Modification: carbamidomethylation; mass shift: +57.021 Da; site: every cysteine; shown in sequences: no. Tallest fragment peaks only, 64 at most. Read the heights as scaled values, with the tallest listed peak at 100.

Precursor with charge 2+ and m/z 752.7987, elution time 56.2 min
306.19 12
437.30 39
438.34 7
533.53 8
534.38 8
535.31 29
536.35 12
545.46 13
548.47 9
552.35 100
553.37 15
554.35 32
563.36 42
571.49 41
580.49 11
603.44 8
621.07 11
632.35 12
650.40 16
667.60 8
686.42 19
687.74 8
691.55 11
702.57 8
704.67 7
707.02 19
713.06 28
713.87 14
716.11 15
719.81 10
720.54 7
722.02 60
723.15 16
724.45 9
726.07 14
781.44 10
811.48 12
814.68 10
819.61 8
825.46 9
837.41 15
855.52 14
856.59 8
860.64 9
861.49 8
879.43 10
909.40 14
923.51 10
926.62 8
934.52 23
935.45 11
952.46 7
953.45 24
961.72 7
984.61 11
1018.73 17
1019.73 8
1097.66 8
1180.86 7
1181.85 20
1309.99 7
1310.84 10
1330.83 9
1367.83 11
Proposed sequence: TYDSYLGDDYVR + a calcium ion in place of two protons (+37.947 Da) (site open)
Assignment confidence: fairly high
Precursor neutral mass: 1503.583 Da
Peak assignments:
* 552.35 = y4
* 437.30 = y3
* 535.31 = y4-NH3 or y9-H2O++
* 953.45 = b8
* 650.40 = y5-NH3 or b5-H2O
* 553.37 = y4 M+1
* 837.41 = y7
* 621.07 = y10++
* 781.44 = b6
* 724.45 = y6
* 534.38 = y4-H2O
* 702.57 = y11++
* 667.60 = y5
* 438.34 = y3 M+1

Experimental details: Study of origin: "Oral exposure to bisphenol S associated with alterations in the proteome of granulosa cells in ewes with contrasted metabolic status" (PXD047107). Organism(s): Ovis aries. Conditions of this sample: strain: Ile-de-France; material: granulosa cells from preovulatory follicles; fraction: gel band 1. Proteins were subjected to digestion with trypsin. Data acquired on LTQ Orbitrap Velos. Fragment m/z values are accurate only to about 0.5.